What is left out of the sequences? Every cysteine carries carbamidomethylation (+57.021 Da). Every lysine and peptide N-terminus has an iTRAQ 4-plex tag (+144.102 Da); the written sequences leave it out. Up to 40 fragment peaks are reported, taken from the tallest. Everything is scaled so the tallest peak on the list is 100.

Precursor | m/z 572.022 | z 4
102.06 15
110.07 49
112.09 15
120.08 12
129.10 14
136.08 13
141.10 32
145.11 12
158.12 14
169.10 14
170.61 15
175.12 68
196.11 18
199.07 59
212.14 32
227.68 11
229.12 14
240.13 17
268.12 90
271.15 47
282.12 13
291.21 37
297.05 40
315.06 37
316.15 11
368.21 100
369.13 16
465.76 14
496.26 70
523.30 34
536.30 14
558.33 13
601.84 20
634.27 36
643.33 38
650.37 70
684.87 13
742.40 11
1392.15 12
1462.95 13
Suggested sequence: GS(+79.97)PPAAGGS(+79.97)PSSLKFPSHR
Posterior probability: 99%
Not ruled out: none
Elemental formula: C88[13C]6H151N27[15N]2O33P2 | Calculated monoisotopic mass: 2284.0646 Da | Matched intensity: 56% | Backbone bonds with an ion: 8 of 18 | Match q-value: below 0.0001 | Source protein: Krueppel-like factor 3 (Klf3, Q60980) | Measured neutral mass: 2284.059 Da | Order taken from the database: G1-S2, P3-A5, A6-S9, S12-K14, P16-H18
Matched peaks: 110.07 imm(H), 112.09 imm(R-NH3), 120.08 imm(F), 141.10 int. PA-CO, 145.11 intact tag, 169.10 int. PA, 175.12 y1, 240.13 int. PAA, 271.15 b2-H3PO4, 368.21 b3-H3PO4, 369.13 b2, 496.26 y4, 536.30 b5-H3PO4, 558.33 y8++, 601.84 y9++, 634.27 b5, 643.33 y5, 650.37 y10++, 684.87 y11-H3PO4++

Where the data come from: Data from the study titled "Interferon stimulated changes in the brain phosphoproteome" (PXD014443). Origin (species): Mus musculus. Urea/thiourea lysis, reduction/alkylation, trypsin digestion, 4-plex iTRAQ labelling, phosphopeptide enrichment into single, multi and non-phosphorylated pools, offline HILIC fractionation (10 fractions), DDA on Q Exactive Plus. Recorded for this sample: material: primary astrocytes; extract: singly phosphorylated peptides; fraction: 2. Protease for the digest: trypsin.